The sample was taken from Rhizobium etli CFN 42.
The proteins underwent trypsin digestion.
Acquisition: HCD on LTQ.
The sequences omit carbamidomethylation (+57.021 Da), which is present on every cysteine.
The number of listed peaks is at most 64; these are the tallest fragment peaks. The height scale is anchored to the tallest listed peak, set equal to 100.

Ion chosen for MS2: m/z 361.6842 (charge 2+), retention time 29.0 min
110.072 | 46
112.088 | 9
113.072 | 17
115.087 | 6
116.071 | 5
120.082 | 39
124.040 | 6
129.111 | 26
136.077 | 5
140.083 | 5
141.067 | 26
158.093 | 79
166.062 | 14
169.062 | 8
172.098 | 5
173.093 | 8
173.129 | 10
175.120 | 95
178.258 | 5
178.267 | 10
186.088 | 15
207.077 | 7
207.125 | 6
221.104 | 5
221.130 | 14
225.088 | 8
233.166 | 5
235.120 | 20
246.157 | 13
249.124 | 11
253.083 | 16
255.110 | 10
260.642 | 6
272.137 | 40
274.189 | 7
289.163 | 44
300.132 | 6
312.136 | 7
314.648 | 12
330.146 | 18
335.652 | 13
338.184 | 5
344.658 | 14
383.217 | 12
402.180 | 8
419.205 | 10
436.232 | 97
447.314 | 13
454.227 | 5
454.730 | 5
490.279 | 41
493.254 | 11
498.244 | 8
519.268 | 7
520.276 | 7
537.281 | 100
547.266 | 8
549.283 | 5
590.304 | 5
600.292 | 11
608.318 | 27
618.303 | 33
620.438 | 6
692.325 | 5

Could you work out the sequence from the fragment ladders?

For the precursor at m/z 361.6842 in charge state 2+, the neutral mass is 721.354 Da.

y ladder from the C-terminus, baseline water + proton = 19.018:
y1 175.120: +156.102 = R
y(n) 289.163: +114.043 = maybe N, or G + G
y(n) 436.232: +147.069 = F
y(n) 537.281: +101.049 = T
y(n) 608.318: +71.037 = A
Subtracting the last y ion from MH+: 114.04 = N

So far the sequence reads NATF<114.043>R, with masses in place of the unread parts.

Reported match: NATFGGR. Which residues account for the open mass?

GG accounts for the 114.043 gap (calc. 114.043).
Whole peptide: calculated 721.351 Da, measured 721.354.

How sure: 0.99
Assignments:
ion	m/z
imm(R-NH3)	112.088
imm(F)	120.082
a2	158.093
b2-NH3	169.062
int(AT)	173.093
y1	175.120
b2	186.088
int(TF-CO)	221.130
int(TF)	249.124
y3-NH3	272.137
y3	289.163
y4-NH3	419.205
y4	436.232
y5-H2O	519.268
y5	537.281
y6-H2O	590.304
y6	608.318